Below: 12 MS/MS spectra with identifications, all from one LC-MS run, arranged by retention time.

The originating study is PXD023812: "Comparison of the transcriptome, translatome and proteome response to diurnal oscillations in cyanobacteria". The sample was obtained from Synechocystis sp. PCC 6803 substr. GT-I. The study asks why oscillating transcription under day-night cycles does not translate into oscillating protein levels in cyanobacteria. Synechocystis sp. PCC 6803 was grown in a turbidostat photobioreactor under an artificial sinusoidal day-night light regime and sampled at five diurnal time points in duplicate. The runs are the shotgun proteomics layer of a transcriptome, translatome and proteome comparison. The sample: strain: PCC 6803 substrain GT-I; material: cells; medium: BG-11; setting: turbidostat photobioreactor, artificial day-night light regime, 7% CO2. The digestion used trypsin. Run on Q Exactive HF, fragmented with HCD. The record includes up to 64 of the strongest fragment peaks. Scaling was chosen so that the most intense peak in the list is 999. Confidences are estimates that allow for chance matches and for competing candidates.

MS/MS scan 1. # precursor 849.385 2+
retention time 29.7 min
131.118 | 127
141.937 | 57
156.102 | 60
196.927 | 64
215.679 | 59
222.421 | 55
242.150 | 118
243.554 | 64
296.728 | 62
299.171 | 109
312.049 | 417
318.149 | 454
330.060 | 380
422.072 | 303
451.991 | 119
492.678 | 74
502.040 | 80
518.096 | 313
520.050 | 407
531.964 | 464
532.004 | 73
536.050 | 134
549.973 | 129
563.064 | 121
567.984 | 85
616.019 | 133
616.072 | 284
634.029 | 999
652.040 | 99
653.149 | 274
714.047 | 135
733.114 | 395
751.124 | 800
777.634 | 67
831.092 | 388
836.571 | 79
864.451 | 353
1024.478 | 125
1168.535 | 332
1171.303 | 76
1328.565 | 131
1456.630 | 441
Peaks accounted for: 864.451 -> y8, 1024.478 -> y9, 1168.535 -> y11, 1328.565 -> y12, 1456.630 -> y14, 242.150 -> b2, 299.171 -> b3
Rank 1: LQGAC[Carbamidomethyl]GSC[Carbamidomethyl]PSSTMTLK
Certainty: 90%
Share of listed intensity explained: 17%
Bonds covered: 6 of 15
Protein match: NifU protein (ssl2667, P74558)
Measured neutral mass: 1696.755 Da
Stretches of unproven order: L1-Q2, G6-S7, P9-K16

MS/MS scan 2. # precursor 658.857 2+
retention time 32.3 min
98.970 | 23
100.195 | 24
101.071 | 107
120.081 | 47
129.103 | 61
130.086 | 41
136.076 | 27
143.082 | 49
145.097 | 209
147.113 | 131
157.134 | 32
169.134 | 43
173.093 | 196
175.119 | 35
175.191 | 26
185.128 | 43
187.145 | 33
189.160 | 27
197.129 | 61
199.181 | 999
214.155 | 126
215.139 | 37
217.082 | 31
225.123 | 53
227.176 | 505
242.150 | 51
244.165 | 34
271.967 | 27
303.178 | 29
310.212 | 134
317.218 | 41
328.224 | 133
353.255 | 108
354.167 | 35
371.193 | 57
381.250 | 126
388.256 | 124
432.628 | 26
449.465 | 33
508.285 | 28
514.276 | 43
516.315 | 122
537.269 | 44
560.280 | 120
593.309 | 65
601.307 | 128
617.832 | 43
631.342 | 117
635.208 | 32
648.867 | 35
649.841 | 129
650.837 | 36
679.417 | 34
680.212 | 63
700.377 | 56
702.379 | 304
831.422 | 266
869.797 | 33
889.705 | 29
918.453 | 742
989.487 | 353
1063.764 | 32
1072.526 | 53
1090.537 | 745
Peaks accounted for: 147.113 -> y1, 317.218 -> y3, 388.256 -> y4, 516.315 -> y5, 631.342 -> y6, 702.379 -> y7, 831.422 -> y8, 918.453 -> y9, 989.487 -> y10, 1090.537 -> y11, 227.176 -> b2, 328.224 -> b3, 129.103 -> y1-18, 130.086 -> y1-17, 1072.526 -> y11-18, 593.309 -> y12-18(2+), 310.212 -> b3-18, 381.250 -> b4-18, 199.181 -> a2, 145.097 -> internal TA-28, 173.093 -> internal TA, 187.145 -> internal LT-28, 197.129 -> internal LT-18, 215.139 -> internal LT, 217.082 -> internal SE, 242.150 -> internal AGL, 101.071 -> Q immonium
Rank 1: LLTASEADQAGLK
Certainty: 99%
Share of listed intensity explained: 76%
Bonds covered: 10 of 12
Protein match: DNA polymerase III subunit (dnaX and dnaZ, P74389)
Measured neutral mass: 1315.699 Da
Stretches of unproven order: G11-L12

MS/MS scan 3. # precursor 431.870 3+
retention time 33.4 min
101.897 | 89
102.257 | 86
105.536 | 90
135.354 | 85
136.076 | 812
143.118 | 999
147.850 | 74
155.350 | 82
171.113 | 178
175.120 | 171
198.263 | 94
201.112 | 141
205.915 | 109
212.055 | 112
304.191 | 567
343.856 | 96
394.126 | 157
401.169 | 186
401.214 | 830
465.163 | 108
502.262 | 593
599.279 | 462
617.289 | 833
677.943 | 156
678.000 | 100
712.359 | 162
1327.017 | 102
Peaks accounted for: 175.120 -> y1, 401.214 -> y3, 201.112 -> y3(2+), 502.262 -> y4, 617.289 -> y5, 171.113 -> b2, 401.169 -> b4, 599.279 -> y5-18, 712.359 -> y6-18, 143.118 -> a2, 394.126 -> internal DDY, 136.076 -> Y immonium
Rank 1: AVDDYIDTPER
Certainty: 99%
Share of listed intensity explained: 74%
Bonds covered: 6 of 10
Protein match: Elongation factor Tu (tuf, P74227)
Measured neutral mass: 1292.588 Da
Stretches of unproven order: A1-V2, Y5-I6, P9-E10

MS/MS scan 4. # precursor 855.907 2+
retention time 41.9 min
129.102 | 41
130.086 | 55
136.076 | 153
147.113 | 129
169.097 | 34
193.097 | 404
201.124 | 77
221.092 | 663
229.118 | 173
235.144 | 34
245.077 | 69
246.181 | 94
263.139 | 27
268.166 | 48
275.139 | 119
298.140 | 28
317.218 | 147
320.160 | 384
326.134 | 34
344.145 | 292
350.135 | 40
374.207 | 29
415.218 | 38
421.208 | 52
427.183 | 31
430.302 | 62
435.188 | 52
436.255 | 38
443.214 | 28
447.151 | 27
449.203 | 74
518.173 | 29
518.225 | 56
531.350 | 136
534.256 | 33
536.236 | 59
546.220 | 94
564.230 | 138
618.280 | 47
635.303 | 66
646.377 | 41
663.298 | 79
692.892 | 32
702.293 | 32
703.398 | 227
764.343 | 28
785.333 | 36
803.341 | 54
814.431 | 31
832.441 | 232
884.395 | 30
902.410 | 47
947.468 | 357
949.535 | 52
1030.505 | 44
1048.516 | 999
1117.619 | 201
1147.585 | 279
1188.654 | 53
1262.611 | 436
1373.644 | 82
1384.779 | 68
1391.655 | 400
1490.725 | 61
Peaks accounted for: 147.113 -> y1, 246.181 -> y2, 317.218 -> y3, 430.302 -> y4, 531.350 -> y5, 646.377 -> y6, 703.398 -> y7, 832.441 -> y8, 947.468 -> y9, 1048.516 -> y10, 1147.585 -> y11, 1262.611 -> y12, 1391.655 -> y13, 1490.725 -> y14, 221.092 -> b2, 320.160 -> b3, 449.203 -> b4, 564.230 -> b5, 663.298 -> b6, 764.343 -> b7, 129.102 -> y1-18, 130.086 -> y1-17, 814.431 -> y8-18, 1030.505 -> y10-18, 1373.644 -> y13-18, 546.220 -> b5-18, 193.097 -> a2, 421.208 -> a4, 536.236 -> a5, 635.303 -> a6, 201.124 -> internal VT, 229.118 -> internal VE, 235.144 -> internal YV-28, 245.077 -> internal ED, 263.139 -> internal YV, 326.134 -> internal VED-18, 344.145 -> internal VED, 443.214 -> internal VEDV, 136.076 -> Y immonium
Rank 1: GYVEDVTDEGDTLAVK
Certainty: 99%
Share of listed intensity explained: 84%
Bonds covered: 14 of 15
Protein match: Slr0600 protein (slr0600, P74746)
Measured neutral mass: 1709.799 Da
Stretches of unproven order: G1-Y2
Another precursor seems to contribute: SAPAPVAPAPAPAPMPIR, 2+, precursor 855.97. Ions: 949.535 -> y9, 1117.619 -> y11, 1188.654 -> y12, 1384.779 -> y14

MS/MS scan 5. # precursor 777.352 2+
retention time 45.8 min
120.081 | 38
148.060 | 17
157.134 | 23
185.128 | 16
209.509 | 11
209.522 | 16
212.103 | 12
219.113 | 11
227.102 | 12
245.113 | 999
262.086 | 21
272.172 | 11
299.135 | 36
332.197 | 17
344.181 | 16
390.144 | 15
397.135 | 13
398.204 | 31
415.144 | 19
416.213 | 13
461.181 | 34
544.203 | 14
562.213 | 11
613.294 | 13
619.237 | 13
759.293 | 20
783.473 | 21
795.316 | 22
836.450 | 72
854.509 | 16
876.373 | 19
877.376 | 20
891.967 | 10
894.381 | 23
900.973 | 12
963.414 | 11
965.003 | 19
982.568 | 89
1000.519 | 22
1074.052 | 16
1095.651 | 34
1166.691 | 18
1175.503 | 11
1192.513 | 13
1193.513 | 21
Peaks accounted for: 148.060 -> y1, 245.113 -> y2, 344.181 -> y3, 795.316 -> b8, 894.381 -> b9, 227.102 -> y2-18, 415.144 -> b4-18, 562.213 -> b5-18, 619.237 -> b6-18, 876.373 -> b9-18, 963.414 -> b10-18, 1192.513 -> b13-18, 120.081 -> F immonium, 877.376 -> b9-18 M+1
Rank 1: ETDSFGSAVSGATVPE
Certainty: 90%
Share of listed intensity explained: 64%
Bonds covered: 5 of 15
Protein match: Putative ammonium transporter sll0108 (sll0108, P54147)
Measured neutral mass: 1552.689 Da
Stretches of unproven order: E1-A8, S10-T13

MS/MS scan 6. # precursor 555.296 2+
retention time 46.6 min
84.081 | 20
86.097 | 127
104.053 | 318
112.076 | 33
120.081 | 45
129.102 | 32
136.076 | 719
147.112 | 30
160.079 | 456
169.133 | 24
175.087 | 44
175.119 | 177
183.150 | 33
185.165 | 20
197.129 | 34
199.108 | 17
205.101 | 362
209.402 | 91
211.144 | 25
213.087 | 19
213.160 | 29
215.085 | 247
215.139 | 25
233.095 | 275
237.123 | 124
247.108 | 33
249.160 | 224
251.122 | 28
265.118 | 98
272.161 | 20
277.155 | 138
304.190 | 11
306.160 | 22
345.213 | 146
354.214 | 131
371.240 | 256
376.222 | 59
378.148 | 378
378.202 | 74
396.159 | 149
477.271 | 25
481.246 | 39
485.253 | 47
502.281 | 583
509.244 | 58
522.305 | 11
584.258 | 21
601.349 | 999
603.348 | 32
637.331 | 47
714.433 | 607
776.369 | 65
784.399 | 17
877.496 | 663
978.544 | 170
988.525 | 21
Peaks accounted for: 175.119 -> y1, 371.240 -> y3, 502.281 -> y4, 601.349 -> y5, 714.433 -> y6, 877.496 -> y7, 978.544 -> y8, 233.095 -> b2, 396.159 -> b3, 509.244 -> b4, 354.214 -> y3-17, 485.253 -> y4-17, 215.085 -> b2-18, 378.148 -> b3-18, 205.101 -> a2, 481.246 -> a4, 169.133 -> internal PV-28, 185.165 -> internal LV-28, 197.129 -> internal PV, 213.160 -> internal LV, 237.123 -> internal TY-28, 247.108 -> internal TY-18, 249.160 -> internal YL-28, 265.118 -> internal TY, 277.155 -> internal YL, 376.222 -> internal YLV, 378.202 -> internal TYL, 477.271 -> internal TYLV, 86.097 -> L/I immonium, 104.053 -> M immonium, 136.076 -> Y immonium
Rank 1: MTYLVMPVR
Certainty: 99%
Share of listed intensity explained: 85%
Bonds covered: 7 of 8
Protein match: Beta sliding clamp (dnaN, P72856)
Measured neutral mass: 1108.577 Da
Stretches of unproven order: P7-V8

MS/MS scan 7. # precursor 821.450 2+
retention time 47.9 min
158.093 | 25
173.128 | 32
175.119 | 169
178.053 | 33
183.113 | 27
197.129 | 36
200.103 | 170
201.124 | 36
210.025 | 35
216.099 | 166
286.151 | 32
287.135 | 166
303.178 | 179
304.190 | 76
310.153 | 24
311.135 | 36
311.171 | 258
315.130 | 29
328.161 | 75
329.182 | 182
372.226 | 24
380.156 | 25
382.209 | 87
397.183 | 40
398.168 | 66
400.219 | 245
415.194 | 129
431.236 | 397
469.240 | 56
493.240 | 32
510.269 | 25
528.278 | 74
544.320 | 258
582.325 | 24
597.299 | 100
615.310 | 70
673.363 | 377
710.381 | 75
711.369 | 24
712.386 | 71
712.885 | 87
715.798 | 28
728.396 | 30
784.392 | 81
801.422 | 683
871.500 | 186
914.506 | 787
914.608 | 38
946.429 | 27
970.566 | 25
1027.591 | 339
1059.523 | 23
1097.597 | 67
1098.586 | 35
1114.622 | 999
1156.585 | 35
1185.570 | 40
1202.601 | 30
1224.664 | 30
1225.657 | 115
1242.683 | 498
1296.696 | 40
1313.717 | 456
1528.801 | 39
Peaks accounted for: 175.119 -> y1, 303.178 -> y2, 431.236 -> y3, 544.320 -> y4, 673.363 -> y5, 801.422 -> y6, 914.506 -> y7, 1027.591 -> y8, 1114.622 -> y9, 1242.683 -> y10, 1313.717 -> y11, 1528.801 -> y13, 201.124 -> b2, 329.182 -> b3, 400.219 -> b4, 528.278 -> b5, 615.310 -> b6, 728.396 -> b7, 1098.586 -> b10, 158.093 -> y1-17, 286.151 -> y2-17, 784.392 -> y6-17, 1097.597 -> y9-17, 1224.664 -> y10-18, 1225.657 -> y10-17, 1296.696 -> y11-17, 712.386 -> y12-18(2+), 712.885 -> y12-17(2+), 183.113 -> b2-18, 311.171 -> b3-18, 382.209 -> b4-18, 510.269 -> b5-18, 597.299 -> b6-18, 710.381 -> b7-18, 711.369 -> b7-17, 173.128 -> a2, 372.226 -> a4, 200.103 -> internal QA, 216.099 -> internal SQ, 287.135 -> internal SQA, 328.161 -> internal QAQ, 415.194 -> internal SQAQ
Rank 1: ISQAQSLLQEIQQR
Certainty: 99%
Share of listed intensity explained: 89%
Bonds covered: 13 of 13
Protein match: Sll0162 protein (sll0162, Q55564)
Measured neutral mass: 1640.885 Da
Stretches of unproven order: none

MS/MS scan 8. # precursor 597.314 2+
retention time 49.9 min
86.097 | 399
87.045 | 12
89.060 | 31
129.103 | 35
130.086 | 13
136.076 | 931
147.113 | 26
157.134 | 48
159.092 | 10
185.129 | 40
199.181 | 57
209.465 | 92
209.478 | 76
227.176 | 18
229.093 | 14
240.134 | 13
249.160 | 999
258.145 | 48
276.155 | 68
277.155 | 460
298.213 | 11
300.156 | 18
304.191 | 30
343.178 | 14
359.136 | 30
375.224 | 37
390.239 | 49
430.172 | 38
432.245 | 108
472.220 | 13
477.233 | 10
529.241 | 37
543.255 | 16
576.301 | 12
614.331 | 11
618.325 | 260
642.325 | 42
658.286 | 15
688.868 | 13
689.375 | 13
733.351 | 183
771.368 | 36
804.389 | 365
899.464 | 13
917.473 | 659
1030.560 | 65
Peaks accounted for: 147.113 -> y1, 276.155 -> y2, 375.224 -> y3, 432.245 -> y4, 618.325 -> y5, 733.351 -> y6, 804.389 -> y7, 917.473 -> y8, 1030.560 -> y9, 277.155 -> b2, 390.239 -> b3, 576.301 -> b5, 129.103 -> y1-18, 130.086 -> y1-17, 258.145 -> y2-18, 899.464 -> y8-18, 249.160 -> a2, 157.134 -> internal LA-28, 185.129 -> internal LA, 199.181 -> internal LL-28, 227.176 -> internal LL, 298.213 -> internal LLA, 300.156 -> internal LAD, 343.178 -> internal WGV, 359.136 -> internal DWG, 430.172 -> internal ADWG, 472.220 -> internal WGVE, 86.097 -> L/I immonium, 136.076 -> Y immonium, 159.092 -> W immonium
Rank 1: YLLADWGVEK
Certainty: 99%
Share of listed intensity explained: 92%
Bonds covered: 9 of 9
Protein match: Sulfite reductase [ferredoxin] (sir, P72854)
Measured neutral mass: 1192.613 Da
Stretches of unproven order: none

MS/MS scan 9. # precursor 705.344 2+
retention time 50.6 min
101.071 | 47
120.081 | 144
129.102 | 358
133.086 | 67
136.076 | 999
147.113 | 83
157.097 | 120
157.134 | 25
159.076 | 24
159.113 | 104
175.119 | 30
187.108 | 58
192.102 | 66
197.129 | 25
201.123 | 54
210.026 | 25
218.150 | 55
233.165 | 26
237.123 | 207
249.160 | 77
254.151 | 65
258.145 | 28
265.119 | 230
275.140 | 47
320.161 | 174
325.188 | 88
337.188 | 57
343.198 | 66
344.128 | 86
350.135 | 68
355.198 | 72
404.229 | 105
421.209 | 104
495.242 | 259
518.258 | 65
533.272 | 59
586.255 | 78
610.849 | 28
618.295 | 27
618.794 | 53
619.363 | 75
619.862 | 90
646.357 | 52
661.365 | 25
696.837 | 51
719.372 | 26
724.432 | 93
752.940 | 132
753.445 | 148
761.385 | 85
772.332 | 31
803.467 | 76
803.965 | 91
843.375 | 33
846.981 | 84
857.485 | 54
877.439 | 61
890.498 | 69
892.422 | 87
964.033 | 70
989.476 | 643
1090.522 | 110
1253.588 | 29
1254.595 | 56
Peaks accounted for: 147.113 -> y1, 218.150 -> y2, 404.229 -> y3, 533.272 -> y4, 646.357 -> y5, 761.385 -> y6, 892.422 -> y7, 989.476 -> y8, 495.242 -> y8(2+), 1090.522 -> y9, 1253.588 -> y10, 157.097 -> b2, 320.161 -> b3, 421.209 -> b4, 518.258 -> b5, 201.123 -> y2-17, 618.295 -> y10-18(2+), 129.102 -> a2, 237.123 -> internal YT-28, 265.119 -> internal YT, 344.128 -> internal PMD, 586.255 -> internal PMDIE, 772.332 -> internal PMDIEW, 136.076 -> Y immonium
Rank 1: GVYTPMDIEWAK
Certainty: 99%
Share of listed intensity explained: 62%
Bonds covered: 10 of 11
Protein match: Phosphoenolpyruvate synthase (ppsA, Q55905)
Measured neutral mass: 1408.673 Da
Stretches of unproven order: G1-V2

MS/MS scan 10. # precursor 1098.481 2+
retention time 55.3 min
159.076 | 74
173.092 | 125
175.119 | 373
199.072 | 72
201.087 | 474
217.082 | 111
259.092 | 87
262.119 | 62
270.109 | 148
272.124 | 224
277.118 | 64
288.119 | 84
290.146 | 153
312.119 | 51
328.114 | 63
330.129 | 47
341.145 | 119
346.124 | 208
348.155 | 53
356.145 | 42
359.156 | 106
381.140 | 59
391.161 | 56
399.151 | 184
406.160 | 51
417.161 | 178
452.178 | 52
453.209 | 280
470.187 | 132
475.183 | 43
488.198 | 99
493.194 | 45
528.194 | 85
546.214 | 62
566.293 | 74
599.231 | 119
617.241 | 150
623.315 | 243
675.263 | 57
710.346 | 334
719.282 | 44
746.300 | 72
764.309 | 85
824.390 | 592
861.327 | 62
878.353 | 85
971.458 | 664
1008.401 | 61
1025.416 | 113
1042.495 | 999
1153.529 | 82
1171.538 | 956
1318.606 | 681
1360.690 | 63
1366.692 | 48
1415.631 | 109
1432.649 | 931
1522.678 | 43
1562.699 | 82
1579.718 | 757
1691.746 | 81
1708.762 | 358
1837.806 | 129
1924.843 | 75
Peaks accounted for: 175.119 -> y1, 290.146 -> y2, 453.209 -> y3, 566.293 -> y4, 623.315 -> y5, 710.346 -> y6, 824.390 -> y7, 971.458 -> y8, 1042.495 -> y9, 1171.538 -> y10, 1318.606 -> y11, 1432.649 -> y12, 1579.718 -> y13, 1708.762 -> y14, 1837.806 -> y15, 1924.843 -> y16, 201.087 -> b2, 272.124 -> b3, 359.156 -> b4, 488.198 -> b5, 617.241 -> b6, 764.309 -> b7, 878.353 -> b8, 1025.416 -> b9, 1153.529 -> y10-18, 1415.631 -> y12-17, 1562.699 -> y13-17, 1691.746 -> y14-17, 341.145 -> b4-18, 470.187 -> b5-18, 599.231 -> b6-18, 746.300 -> b7-18, 861.327 -> b8-17, 1008.401 -> b9-17, 173.092 -> a2, 159.076 -> internal AS, 199.072 -> internal SE-18, 217.082 -> internal SE, 259.092 -> internal EE, 262.119 -> internal FN, 270.109 -> internal EAS-18, 277.118 -> internal EF, 288.119 -> internal EAS, 328.114 -> internal SEE-18, 346.124 -> internal SEE, 348.155 -> internal FEA, 391.161 -> internal EFN, 406.160 -> internal EEF, 417.161 -> internal EASE, 493.194 -> internal SEEF
Rank 1: AEASEEFNFEAFNSGLYDR
Certainty: 99%
Share of listed intensity explained: 93%
Bonds covered: 17 of 18
Protein match: Alpha-1,4 glucan phosphorylase (glgP, P73546)
Measured neutral mass: 2194.947 Da
Stretches of unproven order: A1-E2

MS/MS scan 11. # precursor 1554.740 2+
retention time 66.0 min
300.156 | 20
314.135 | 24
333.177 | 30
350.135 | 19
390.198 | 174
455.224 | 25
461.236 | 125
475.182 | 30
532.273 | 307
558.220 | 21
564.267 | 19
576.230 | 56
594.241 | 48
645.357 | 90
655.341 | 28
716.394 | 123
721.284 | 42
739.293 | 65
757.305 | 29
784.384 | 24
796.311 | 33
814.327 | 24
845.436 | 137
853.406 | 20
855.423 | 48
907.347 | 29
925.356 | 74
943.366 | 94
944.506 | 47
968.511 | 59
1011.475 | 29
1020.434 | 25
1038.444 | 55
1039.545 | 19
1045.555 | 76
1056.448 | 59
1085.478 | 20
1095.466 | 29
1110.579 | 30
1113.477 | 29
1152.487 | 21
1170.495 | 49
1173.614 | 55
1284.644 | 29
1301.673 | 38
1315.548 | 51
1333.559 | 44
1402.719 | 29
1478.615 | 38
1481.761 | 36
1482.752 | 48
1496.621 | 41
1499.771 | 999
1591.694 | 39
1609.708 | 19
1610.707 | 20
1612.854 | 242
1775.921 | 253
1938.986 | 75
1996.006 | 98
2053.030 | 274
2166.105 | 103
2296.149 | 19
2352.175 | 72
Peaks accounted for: 333.177 -> y3, 390.198 -> y4, 461.236 -> y5, 532.273 -> y6, 645.357 -> y7, 716.394 -> y8, 845.436 -> y9, 944.506 -> y10, 1045.555 -> y11, 1173.614 -> y12, 1301.673 -> y13, 1402.719 -> y14, 1499.771 -> y15, 1612.854 -> y16, 1775.921 -> y17, 1938.986 -> y18, 1996.006 -> y19, 2053.030 -> y20, 2166.105 -> y21, 2352.175 -> y23, 594.241 -> b5, 757.305 -> b6, 814.327 -> b7, 943.366 -> b8, 1056.448 -> b9, 1113.477 -> b10, 1170.495 -> b11, 1333.559 -> b12, 1496.621 -> b13, 1609.708 -> b14, 1284.644 -> y13-17, 1481.761 -> y15-18, 1482.752 -> y15-17, 475.182 -> b4-18, 576.230 -> b5-18, 739.293 -> b6-18, 796.311 -> b7-18, 925.356 -> b8-18, 1038.444 -> b9-18, 1095.466 -> b10-18, 1152.487 -> b11-18, 1315.548 -> b12-18, 1478.615 -> b13-18, 1591.694 -> b14-18, 1085.478 -> a10, 300.156 -> internal GEL, 350.135 -> internal YGE, 455.224 -> internal PTQQ, 655.341 -> internal PTQQTV, 1610.707 -> b14 M+1
Rank 1: DFTETYGELGGYYLPTQQTVEAIAAGGEK
Certainty: 99%
Share of listed intensity explained: 92%
Bonds covered: 22 of 28
Protein match: Slr1900 protein (slr1900, P73328)
Measured neutral mass: 3107.465 Da
Stretches of unproven order: D1-T5, G27-K29

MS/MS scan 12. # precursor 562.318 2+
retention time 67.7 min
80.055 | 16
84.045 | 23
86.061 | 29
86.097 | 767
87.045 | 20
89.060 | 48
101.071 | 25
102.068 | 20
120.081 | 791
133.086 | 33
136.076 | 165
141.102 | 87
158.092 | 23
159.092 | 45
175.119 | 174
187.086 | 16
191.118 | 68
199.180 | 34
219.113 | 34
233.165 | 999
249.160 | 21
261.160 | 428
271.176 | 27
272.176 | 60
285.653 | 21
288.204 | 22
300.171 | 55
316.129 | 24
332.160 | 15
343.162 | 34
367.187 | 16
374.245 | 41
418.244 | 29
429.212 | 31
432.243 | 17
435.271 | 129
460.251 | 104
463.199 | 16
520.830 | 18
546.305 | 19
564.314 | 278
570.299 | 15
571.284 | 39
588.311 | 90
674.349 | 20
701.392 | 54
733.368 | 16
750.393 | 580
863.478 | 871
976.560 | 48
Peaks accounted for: 175.119 -> y1, 288.204 -> y2, 435.271 -> y3, 564.314 -> y4, 750.393 -> y5, 863.478 -> y6, 432.243 -> y6(2+), 976.560 -> y7, 261.160 -> b2, 374.245 -> b3, 158.092 -> y1-17, 271.176 -> y2-17, 418.244 -> y3-17, 546.305 -> y4-18, 733.368 -> y5-17, 367.187 -> y5-17(2+), 233.165 -> a2, 272.176 -> internal LW-28, 300.171 -> internal LW, 316.129 -> internal WE, 429.212 -> internal LWE, 463.199 -> internal WEF, 84.045 -> E-18 immonium, 86.097 -> L/I immonium, 120.081 -> F immonium, 159.092 -> W immonium
Rank 1: FILWEFLR
Certainty: 99%
Share of listed intensity explained: 84%
Bonds covered: 7 of 7
Protein match: ABC transporter (sll0759, Q55619)
Measured neutral mass: 1122.621 Da
Stretches of unproven order: none